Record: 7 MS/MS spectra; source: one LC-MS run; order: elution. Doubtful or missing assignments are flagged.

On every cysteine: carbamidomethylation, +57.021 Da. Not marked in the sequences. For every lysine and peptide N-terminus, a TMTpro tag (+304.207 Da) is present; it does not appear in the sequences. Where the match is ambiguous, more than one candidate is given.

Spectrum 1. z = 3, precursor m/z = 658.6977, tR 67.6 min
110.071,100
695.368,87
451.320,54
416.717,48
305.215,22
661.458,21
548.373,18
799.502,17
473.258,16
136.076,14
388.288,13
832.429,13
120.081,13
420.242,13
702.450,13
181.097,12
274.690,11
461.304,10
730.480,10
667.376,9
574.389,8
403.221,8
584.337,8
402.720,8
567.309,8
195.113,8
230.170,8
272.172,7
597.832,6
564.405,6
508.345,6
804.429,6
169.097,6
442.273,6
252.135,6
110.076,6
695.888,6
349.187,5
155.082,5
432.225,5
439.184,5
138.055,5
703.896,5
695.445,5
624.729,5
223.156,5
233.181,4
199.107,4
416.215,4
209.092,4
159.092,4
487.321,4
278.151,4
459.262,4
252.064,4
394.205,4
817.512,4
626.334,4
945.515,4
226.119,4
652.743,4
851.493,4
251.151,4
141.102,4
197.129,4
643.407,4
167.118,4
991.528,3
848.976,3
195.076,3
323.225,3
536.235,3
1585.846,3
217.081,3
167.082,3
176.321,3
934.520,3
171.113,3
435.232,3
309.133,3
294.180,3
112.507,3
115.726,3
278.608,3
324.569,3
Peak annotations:
y1 +K: 451.320
y2 +L: 564.405
y3 +P: 661.458
y9++: 703.896
b1 +D: 420.242
b2 +F: 567.309
b3 +Q: 695.368
b4 +H: 832.429
b4++: 416.717
b5 +L: 945.515
b5++: 473.258
y4-H3PO4: 730.480
y5-H3PO4: 817.512
a3: 667.376
a4: 804.429
int. HL-CO: 223.156
int. HL: 251.151
imm H: 110.071
imm F: 120.081
tag ion: 305.215
Candidate: DFQHLISS[+79.9663]PLK as its M+1 isotope
Reliability: 85%
Lower-ranked matches: DFQHLIS[+79.9663]SPLK as its M+1 isotope, probability 10%
The fragments leave the site open.
Calculated monoisotopic mass: 1972.0680 Da
Taxon: Homo sapiens
Measured neutral mass: 1973.071 Da (M+1 peak)
Residues whose order the peaks leave open: I6-S8

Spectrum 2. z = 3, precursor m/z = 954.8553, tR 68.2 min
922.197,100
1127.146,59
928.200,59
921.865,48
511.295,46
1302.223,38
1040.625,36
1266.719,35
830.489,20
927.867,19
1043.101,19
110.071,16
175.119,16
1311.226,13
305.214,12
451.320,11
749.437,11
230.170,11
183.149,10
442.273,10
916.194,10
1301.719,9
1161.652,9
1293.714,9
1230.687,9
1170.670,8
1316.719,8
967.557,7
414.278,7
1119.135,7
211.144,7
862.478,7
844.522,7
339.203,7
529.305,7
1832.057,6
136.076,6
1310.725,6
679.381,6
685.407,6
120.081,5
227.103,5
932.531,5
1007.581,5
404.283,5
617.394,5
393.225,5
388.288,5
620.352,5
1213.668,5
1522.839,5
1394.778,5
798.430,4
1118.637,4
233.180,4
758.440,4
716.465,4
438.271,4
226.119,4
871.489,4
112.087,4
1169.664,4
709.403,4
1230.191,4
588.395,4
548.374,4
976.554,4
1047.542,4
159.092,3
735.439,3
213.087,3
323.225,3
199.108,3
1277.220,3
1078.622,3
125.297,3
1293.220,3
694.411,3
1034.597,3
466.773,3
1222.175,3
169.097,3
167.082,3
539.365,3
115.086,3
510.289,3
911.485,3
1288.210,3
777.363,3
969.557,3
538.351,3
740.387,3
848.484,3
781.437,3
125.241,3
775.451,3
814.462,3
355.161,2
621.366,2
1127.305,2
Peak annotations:
y1 +R: 175.119
y3 +AF: 393.225
y5 +QV: 620.352
y7 +PI: 830.489
y9 +PL: 1040.625
y10 +E: 1169.664
y11 +P: 1266.719
y12 +Q: 1394.778
y13 +Q: 1522.839
y16 +PLV: 1832.057
y18++ +PR: 1043.101
y19++ +A: 1078.622
y20++ +P: 1127.146
b1 +H: 442.273
b4 +S[+79.9663]PA: 777.363
b11++: 798.430
y18-NH3++: 1034.597
y20-NH3++: 1118.637
y21-H3PO4++: 1161.652
b2-H3PO4: 511.295
b4-H3PO4: 679.381
b6-H3PO4: 932.531
b6-H3PO4++: 466.773
b10-H3PO4++: 685.407
b11-H3PO4++: 749.437
b13-H3PO4++: 862.478
b15-H3PO4++: 967.557
a1: 414.278
precursor-H3PO4+++: 921.865
int. PA: 169.097
int. PL-CO: 183.149
int. PE-CO: 199.108
int. PL: 211.144
int. QP: 226.119
int. PE: 227.103
int. PIQ: 339.203
int. QPE: 355.161
int. PLVQ: 438.271
imm H: 110.071
imm R-NH3: 112.087
imm F: 120.081
tag ion: 305.214
precursor-H3PO4+++ isotope: 922.197
y20-NH3++ isotope: 1119.135
y10 isotope: 1170.670
Candidate: HS[+79.9663]PAPRPLVQQPEPLPIQVAFR as its M+1 isotope
Reliability: 99%
Calculated monoisotopic mass: 2860.5438 Da
Taxon: Homo sapiens
Measured neutral mass: 2861.544 Da (M+1 peak)
Residues whose order the peaks leave open: P5-R6, P7-V9, P14-L15, P16-I17, Q18-V19, A20-F21

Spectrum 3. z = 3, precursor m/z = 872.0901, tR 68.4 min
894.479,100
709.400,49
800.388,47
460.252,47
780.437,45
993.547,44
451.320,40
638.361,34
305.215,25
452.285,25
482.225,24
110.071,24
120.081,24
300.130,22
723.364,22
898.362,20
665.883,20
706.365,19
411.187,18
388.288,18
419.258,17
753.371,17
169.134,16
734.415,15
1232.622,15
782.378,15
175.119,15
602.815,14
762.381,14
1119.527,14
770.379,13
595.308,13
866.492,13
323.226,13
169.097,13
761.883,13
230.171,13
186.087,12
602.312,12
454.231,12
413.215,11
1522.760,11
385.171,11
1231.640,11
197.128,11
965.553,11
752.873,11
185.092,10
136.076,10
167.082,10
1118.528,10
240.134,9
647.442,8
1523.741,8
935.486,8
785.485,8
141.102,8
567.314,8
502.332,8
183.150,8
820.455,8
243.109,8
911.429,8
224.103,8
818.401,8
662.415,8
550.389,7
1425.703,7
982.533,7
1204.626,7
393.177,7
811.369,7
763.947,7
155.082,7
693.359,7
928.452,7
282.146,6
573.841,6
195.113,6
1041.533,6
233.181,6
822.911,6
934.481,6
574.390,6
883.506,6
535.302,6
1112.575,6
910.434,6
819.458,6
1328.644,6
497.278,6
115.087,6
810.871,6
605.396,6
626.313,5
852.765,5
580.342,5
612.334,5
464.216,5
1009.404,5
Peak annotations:
y1 +R: 175.119
y4 +PST: 460.252
y8: 898.362
y15++: 810.871
b1 +F: 452.285
b2 +W: 638.361
b3 +A: 709.400
b4 +A: 780.437
b5 +N: 894.479
b6 +V: 993.547
y8-H3PO4: 800.388
y9-H3PO4: 928.452
y9-NH3: 1009.404
y10-H3PO4: 1041.533
y11-H3PO4: 1112.575
y13-H3PO4: 1328.644
y14-H3PO4: 1425.703
y15-H3PO4: 1522.760
y15-H3PO4++: 761.883
a6: 965.553
int. PPS: 282.146
int. PSEA: 385.171
int. PPSE: 411.187
int. PPSEA: 482.225
int. PPSEAL: 595.308
int. PSEALQ: 626.313
imm F: 120.081
tag ion: 305.215
y15-H3PO4++ isotope: 762.381
y15++ isotope: 811.369
Candidate: FWAANVPPSEALQPSSS[+79.9663]PSTR as its M+1 isotope
Reliability: 80%
Lower-ranked matches: FWAANVPPSEALQPSS[+79.9663]SPSTR as its M+1 isotope, probability 10%; FWAANVPPSEALQPS[+79.9663]SSPSTR as its M+1 isotope, probability 5%
The fragments leave the site open.
Taxon: Homo sapiens
Measured neutral mass: 2613.248 Da (M+1 peak)

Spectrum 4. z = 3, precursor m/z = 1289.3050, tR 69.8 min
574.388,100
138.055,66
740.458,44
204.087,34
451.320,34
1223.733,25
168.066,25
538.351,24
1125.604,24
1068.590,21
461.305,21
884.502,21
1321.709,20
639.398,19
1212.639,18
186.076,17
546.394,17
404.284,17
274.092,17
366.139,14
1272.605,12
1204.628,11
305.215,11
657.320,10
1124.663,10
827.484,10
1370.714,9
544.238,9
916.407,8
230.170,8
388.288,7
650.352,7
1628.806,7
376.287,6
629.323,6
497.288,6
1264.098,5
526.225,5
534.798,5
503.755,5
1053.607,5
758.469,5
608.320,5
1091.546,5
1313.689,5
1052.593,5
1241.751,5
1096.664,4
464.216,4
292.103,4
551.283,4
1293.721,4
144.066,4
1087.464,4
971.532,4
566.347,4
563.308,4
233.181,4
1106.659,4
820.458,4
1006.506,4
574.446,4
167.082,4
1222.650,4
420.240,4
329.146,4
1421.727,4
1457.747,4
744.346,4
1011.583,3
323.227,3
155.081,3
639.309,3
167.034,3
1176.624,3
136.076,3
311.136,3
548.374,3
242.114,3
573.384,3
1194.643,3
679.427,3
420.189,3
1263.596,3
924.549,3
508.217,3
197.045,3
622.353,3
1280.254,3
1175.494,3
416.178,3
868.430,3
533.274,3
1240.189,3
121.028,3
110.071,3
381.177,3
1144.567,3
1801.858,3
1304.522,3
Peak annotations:
y1 +K: 451.320
y2 +S: 538.351
y3 +T: 639.398
y5 +ST: 827.484
y6 +G: 884.502
y7 +S: 971.532
y8 +P: 1068.590
y8++: 534.798
y9 +G: 1125.604
y9++: 563.308
y10 +S: 1212.639
y11 +T: 1313.689
y12 +G: 1370.714
y13 +S: 1457.747
y15 +GN: 1628.806
y25++: 1272.605
b1 +V: 404.284
b2 +G: 461.305
b3 +L: 574.388
b5 +PS: 758.469
b9: 1222.650
b10 +V: 1321.709
y10-H2O: 1194.643
y25-H2O++: 1263.596
y25-NH3++: 1264.098
b7-H3PO4: 924.549
b8-H3PO4: 1011.583
b8-H2O: 1091.546
b9-H3PO4: 1124.663
b9-H2O: 1204.628
b10-H3PO4: 1223.733
a1: 376.287
a3: 546.394
a10: 1293.721
int. PG: 155.081
int. PGS: 242.114
int. PGSS: 329.146
int. PGSSS: 416.178
int. PGSSSQ: 544.238
tag ion: 305.215
Candidate: VGLPSPS[+79.9663]SLVPGSSSQLSGN[+0.9840]GNSGTSGPSGSTTSK as its M+1 isotope
Reliability: 85%
Calculated monoisotopic mass: 3863.8923 Da
Taxon: Homo sapiens
Measured neutral mass: 3864.893 Da (M+1 peak)
Residues whose order the peaks leave open: P4-S5, P6-L9, P11-N20, G21-N22, S31-T32

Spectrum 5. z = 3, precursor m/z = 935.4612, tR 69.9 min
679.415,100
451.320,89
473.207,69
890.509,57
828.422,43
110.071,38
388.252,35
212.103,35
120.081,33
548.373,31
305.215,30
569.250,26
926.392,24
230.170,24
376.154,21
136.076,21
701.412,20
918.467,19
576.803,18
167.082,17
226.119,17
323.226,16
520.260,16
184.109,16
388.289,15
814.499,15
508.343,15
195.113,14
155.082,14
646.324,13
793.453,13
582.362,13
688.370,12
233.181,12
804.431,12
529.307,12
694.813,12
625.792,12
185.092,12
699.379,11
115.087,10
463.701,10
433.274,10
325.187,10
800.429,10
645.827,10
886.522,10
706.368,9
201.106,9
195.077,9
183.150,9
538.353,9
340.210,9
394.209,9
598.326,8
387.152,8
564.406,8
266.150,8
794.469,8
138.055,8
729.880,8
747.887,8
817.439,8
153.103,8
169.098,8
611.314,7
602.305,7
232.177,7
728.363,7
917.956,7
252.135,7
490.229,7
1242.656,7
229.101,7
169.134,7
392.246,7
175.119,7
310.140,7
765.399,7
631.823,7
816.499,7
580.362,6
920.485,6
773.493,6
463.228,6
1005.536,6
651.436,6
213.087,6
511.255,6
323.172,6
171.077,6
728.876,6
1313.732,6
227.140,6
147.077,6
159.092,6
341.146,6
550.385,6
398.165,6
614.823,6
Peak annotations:
y1 +K: 451.320
y2 +M: 582.362
y3 +P: 679.415
y3++: 340.210
y4 +N: 793.453
y5 +P: 890.509
y6 +D: 1005.536
b1 +S: 392.246
b2 +H: 529.307
b5 +S[+79.9663]TE: 926.392
b5++: 463.701
b7++ +PN: 569.250
b8++ +L: 625.792
b3-H3PO4: 598.326
b4-H3PO4: 699.379
b5-H3PO4: 828.422
b7-H3PO4++: 520.260
b8-H3PO4++: 576.803
int. PNL: 325.187
int. EPN: 341.146
int. FLND: 490.229
int. PNLSSF: 646.324
imm H: 110.071
imm F: 120.081
tag ion: 305.215
Candidate: SHS[+79.9663]TEPNLSSFLNDPNPMK as its M+1 isotope
Reliability: 90%
Lower-ranked matches: SHST[+79.9663]EPNLSSFLNDPNPMK as its M+1 isotope, probability 10%
The fragments leave the site open.
Calculated monoisotopic mass: 2802.3545 Da
Taxon: Homo sapiens
Measured neutral mass: 2803.362 Da (M+1 peak)
Residues whose order the peaks leave open: S3-E5, P6-N7, S9-N13

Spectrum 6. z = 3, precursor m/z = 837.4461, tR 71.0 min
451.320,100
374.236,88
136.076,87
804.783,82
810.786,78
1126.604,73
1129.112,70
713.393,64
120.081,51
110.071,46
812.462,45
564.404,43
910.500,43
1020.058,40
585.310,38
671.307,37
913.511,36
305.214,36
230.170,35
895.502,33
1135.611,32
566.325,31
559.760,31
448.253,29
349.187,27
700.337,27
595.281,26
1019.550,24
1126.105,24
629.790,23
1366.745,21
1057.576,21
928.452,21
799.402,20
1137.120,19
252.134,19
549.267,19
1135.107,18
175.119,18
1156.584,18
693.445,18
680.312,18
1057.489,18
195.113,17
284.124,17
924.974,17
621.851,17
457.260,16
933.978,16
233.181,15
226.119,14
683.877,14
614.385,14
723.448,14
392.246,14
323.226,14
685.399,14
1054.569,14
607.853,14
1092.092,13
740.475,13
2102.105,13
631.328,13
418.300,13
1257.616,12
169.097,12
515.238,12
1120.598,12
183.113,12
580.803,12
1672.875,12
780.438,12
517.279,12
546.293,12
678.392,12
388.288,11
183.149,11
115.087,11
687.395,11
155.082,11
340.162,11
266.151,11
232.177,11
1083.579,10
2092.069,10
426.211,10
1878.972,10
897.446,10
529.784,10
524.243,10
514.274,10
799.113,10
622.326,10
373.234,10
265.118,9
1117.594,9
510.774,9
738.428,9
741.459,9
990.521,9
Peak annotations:
y1 +K: 451.320
y2 +L: 564.404
y3 +E: 693.445
y5 +GC: 910.500
y6 +F: 1057.576
y11: 1672.875
y14++ +PLR: 1020.058
b4-H3PO4: 740.475
b8-H3PO4++: 621.851
b9-H3PO4++: 678.392
b11-H3PO4++: 780.438
b13-H3PO4++: 924.974
precursor-H3PO4+++: 804.783
int. PQN: 340.162
imm F: 120.081
imm Y: 136.076
tag ion: 305.214
Candidate: S[+79.9663]PLRPQNYLFGCELK
Reliability: 99%
Calculated monoisotopic mass: 2509.3050 Da
Taxon: Homo sapiens
Measured neutral mass: 2509.316 Da
Termini: one end was not made by the enzyme
Residues whose order the peaks leave open: P2-R4, P5-L9, G11-C12

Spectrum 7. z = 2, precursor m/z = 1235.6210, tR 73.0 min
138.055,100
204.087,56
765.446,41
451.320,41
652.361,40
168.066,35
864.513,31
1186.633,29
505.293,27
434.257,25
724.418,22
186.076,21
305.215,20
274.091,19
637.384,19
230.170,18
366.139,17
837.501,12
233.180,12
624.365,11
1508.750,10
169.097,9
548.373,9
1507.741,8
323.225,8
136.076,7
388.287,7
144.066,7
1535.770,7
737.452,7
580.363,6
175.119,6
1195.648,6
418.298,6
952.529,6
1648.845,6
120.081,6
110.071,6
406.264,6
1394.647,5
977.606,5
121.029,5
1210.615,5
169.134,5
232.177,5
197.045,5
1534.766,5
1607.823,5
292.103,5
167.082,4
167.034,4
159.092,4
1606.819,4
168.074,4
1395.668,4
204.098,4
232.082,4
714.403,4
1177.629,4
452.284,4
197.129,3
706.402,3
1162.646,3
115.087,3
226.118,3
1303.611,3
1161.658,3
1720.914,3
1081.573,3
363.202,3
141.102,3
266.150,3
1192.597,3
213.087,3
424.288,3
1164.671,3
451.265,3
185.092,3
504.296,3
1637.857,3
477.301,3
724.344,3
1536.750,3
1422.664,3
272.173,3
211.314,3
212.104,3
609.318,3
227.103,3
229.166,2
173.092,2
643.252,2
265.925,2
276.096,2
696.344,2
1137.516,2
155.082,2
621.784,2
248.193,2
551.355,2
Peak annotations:
y1 +K: 451.320
y2 +E: 580.363
y3 +G: 637.384
y4 +S: 724.418
y5 +I: 837.501
y6 +D: 952.529
y7 +E: 1081.573
y8 +E: 1210.615
b1 +E: 434.257
b2 +A: 505.293
b3 +F: 652.361
b4 +L: 765.446
b5 +V: 864.513
b6 +L: 977.606
y4-H2O: 706.402
y8-H2O: 1192.597
y11-H3PO4: 1507.741
y12-H3PO4: 1606.819
b8-H3PO4: 1161.658
b11-H3PO4: 1534.766
a1: 406.264
a2: 477.301
a3: 624.365
a4: 737.452
imm F: 120.081
tag ion: 305.215
y11-H3PO4 isotope: 1508.750
b11-H3PO4 isotope: 1535.770
y12-H3PO4 isotope: 1607.823
Candidate: EAFLVLS[+79.9663]DEEDISGEK as its M+1 isotope
Reliability: 99%
Calculated monoisotopic mass: 2468.2221 Da
Taxon: Homo sapiens
Measured neutral mass: 2469.227 Da (M+1 peak)
Residues whose order the peaks leave open: S7-D8

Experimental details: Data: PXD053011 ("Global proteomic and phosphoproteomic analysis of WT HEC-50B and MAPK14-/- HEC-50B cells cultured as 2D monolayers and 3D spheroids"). The origin of the sample is Homo sapiens. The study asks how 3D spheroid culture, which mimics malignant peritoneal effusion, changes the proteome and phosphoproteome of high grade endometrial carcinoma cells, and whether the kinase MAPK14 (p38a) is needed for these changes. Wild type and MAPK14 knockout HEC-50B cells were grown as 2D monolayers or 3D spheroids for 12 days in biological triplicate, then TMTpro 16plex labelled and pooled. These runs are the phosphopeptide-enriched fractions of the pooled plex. Sample details: strain: HEC-50B; material: cells; time: 12 days culture; extract: phosphopeptides (Fe-NTA enrichment); mixed conditions: wild type and MAPK14 knockout, 2D monolayer and 3D spheroid; fraction: 2. The proteins had been digested by trypsin. Spectra were recorded on Orbitrap Exploris 480 using HCD fragmentation.